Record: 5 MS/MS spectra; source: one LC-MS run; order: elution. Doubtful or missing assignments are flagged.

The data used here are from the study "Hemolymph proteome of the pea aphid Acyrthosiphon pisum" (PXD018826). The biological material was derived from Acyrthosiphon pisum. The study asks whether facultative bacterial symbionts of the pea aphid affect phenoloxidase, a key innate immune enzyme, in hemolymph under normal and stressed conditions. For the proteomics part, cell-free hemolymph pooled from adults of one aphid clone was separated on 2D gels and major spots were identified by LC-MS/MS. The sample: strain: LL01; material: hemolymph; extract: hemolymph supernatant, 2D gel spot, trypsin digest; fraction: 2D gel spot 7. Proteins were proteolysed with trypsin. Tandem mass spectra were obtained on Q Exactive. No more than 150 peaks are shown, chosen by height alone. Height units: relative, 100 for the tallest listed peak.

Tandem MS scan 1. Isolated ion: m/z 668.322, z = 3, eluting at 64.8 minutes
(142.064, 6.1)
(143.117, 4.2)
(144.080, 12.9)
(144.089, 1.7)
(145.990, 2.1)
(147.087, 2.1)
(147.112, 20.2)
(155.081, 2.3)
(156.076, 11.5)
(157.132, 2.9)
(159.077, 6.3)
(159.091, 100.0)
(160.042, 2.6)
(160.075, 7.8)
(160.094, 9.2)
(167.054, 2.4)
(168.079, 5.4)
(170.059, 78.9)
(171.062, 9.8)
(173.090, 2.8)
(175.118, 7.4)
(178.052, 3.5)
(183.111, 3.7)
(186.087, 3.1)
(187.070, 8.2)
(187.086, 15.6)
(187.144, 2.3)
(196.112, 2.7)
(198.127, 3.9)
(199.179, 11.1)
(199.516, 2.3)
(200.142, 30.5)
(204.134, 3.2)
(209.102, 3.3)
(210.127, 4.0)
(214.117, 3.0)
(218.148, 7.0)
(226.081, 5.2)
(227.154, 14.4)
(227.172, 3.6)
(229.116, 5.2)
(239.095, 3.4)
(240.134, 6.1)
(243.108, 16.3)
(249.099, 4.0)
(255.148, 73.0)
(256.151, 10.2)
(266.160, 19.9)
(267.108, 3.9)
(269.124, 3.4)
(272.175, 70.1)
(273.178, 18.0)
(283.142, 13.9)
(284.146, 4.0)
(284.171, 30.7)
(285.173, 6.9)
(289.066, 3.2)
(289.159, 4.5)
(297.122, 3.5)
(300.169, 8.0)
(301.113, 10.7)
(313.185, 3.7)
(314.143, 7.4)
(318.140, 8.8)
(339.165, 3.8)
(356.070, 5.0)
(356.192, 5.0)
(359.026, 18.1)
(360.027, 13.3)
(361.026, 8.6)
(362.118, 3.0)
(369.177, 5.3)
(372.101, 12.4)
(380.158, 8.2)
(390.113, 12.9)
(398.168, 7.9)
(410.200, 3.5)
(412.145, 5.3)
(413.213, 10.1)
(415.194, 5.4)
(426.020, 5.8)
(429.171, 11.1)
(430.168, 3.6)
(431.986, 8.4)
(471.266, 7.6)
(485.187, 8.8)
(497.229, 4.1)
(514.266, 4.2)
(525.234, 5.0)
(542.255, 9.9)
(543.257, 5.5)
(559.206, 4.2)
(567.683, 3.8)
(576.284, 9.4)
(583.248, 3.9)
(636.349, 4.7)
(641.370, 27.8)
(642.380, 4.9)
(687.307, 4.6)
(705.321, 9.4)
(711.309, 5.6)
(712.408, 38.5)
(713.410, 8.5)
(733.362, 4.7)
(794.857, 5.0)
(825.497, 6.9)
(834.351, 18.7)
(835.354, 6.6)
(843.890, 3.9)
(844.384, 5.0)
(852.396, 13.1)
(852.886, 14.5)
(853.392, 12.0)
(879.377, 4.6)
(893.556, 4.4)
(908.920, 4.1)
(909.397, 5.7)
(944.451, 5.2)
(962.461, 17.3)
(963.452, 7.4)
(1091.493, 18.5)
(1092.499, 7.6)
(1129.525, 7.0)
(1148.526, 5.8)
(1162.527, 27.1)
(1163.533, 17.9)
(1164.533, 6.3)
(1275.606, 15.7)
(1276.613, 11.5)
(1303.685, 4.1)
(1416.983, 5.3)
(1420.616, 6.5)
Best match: WLDANQLAEKEEYEHK
Assignment confidence: 99%
Mods: none | Order taken from the database: A4-Q6
Labelled peaks:
* 147.112 = y1 +K
* 284.171 = y2 +H
* 413.213 = y3 +E
* 576.284 = y4 +Y
* 705.321 = y5 +E
* 834.351 = y6 +E
* 962.461 = y7 +K
* 1091.493 = y8 +E
* 1162.527 = y9 +A
* 1275.606 = y10 +L
* 852.396 = y14(2+)
* 908.920 = y15(2+) +L
* 300.169 = b2 +WL
* 415.194 = b3 +D
* 266.160 = y2-H2O
* 687.307 = y5-H2O
* 944.451 = y7-H2O
* 843.890 = y14-NH3(2+)
* 583.248 = b5-NH3
* 711.309 = b6-NH3
* 272.175 = a2
* 301.113 = internal-DAN
* 313.185 = internal-QLA
* 314.143 = internal-ANQ
* 356.192 = internal-NQL
* 429.171 = internal-DANQ
* 430.168 = internal-YEH
* 159.091 = imm W
* 160.094 = imm W iso1
* 273.178 = a2 iso1
* 285.173 = y2 iso1
* 835.354 = y6 iso1
* 844.384 = y14-NH3(2+) iso1
* 1092.499 = y8 iso1
* 1163.533 = y9 iso1
* 1164.533 = y9 iso2
* 1276.613 = y10 iso1

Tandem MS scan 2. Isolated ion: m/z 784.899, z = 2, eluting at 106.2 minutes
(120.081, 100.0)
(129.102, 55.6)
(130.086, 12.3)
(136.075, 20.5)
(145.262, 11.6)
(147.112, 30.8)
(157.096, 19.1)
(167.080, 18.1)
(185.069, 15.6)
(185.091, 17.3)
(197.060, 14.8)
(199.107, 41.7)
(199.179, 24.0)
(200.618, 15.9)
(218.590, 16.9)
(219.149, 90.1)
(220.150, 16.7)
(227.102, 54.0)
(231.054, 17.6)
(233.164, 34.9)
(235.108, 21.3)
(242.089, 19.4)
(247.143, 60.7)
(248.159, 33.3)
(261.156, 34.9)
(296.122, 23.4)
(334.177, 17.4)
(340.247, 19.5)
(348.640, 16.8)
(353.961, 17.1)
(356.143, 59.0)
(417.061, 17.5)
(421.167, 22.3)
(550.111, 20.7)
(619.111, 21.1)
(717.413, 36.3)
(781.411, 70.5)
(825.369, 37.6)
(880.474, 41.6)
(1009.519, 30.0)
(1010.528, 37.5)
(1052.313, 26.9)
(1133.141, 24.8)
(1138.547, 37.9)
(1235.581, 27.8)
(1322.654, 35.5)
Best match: VFSPEEVSSM(ox)VLTK
Assignment confidence: 99%
Mods: oxidation on M10 | Order taken from the database: V1-F2, S8-L12
Labelled peaks:
* 147.112 = y1 +K
* 248.159 = y2 +T
* 781.411 = y7
* 880.474 = y8 +V
* 1009.519 = y9 +E
* 1138.547 = y10 +E
* 1322.654 = y12 +SP
* 247.143 = b2 +VF
* 334.177 = b3 +S
* 129.102 = y1-H2O
* 130.086 = y1-NH3
* 717.413 = y7-CH4SO
* 219.149 = a2
* 356.143 = internal-PEE
* 120.081 = imm F
* 220.150 = a2 iso1
* 1010.528 = y9 iso1

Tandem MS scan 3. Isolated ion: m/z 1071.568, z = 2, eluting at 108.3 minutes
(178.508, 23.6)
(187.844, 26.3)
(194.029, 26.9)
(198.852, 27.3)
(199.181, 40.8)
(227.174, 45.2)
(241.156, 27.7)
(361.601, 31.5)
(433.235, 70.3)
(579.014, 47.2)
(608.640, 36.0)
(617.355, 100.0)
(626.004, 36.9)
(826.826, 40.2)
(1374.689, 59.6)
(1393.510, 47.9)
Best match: LIVEEAINDDNSVIALSQAK
Assignment confidence: 60%
Labelled peaks:
* 433.235 = y4
* 617.355 = y6 +AL
* 1374.689 = y13
* 227.174 = b2 +LI
* 199.181 = a2

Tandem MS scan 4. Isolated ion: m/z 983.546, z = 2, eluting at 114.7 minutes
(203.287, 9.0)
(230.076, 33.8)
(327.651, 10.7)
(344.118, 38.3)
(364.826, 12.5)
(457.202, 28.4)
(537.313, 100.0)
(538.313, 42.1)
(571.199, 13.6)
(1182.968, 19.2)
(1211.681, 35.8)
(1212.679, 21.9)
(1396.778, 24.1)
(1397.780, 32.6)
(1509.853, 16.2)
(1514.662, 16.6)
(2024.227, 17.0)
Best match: DNNLLGKFELTAIPPAPR
Assignment confidence: 90%
Mods: none | Order taken from the database: D1-N2, G6-K7, F8-I13, P14-R18
Labelled peaks:
* 537.313 = y5
* 1211.681 = y11
* 1396.778 = y13 +GK
* 1509.853 = y14 +L
* 230.076 = b2 +DN
* 344.118 = b3 +N
* 457.202 = b4 +L
* 538.313 = y5 iso1
* 1212.679 = y11 iso1
* 1397.780 = y13 iso1

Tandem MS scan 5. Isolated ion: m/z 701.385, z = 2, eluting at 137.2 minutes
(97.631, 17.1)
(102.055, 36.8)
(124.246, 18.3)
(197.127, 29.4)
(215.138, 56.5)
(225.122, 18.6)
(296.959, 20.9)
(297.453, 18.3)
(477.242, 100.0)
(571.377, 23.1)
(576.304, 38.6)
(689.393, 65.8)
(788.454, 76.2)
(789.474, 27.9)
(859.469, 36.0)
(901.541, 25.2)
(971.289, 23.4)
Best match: SAINDIVLVGGSTR
Assignment confidence: 90%
Mods: none | Order taken from the database: S1-D5, G10-R14
Labelled peaks:
* 477.242 = y5
* 576.304 = y6 +V
* 689.393 = y7 +L
* 788.454 = y8 +V
* 901.541 = y9 +I